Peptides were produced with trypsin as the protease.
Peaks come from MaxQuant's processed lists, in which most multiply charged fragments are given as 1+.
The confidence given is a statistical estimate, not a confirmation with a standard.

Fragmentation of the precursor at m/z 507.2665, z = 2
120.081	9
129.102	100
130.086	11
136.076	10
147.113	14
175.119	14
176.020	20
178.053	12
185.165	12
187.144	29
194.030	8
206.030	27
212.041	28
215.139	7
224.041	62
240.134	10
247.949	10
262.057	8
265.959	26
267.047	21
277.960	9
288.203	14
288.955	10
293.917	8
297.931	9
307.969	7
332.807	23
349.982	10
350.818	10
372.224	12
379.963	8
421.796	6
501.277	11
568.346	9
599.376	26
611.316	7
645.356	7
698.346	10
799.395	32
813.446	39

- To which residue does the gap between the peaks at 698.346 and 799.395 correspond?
  Taking the difference yields 101.049, in agreement with threonine (T), residue mass 101.048.

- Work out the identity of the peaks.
  y(1) +R = 175.119 | y(5) = 611.316 | y(6) +S = 698.346 | y(7) +T = 799.395 | b(2) +TL = 215.139 | a(2) = 187.144 | immonium Y = 136.076

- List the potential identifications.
  TLTSYSSVR (prob. 98%)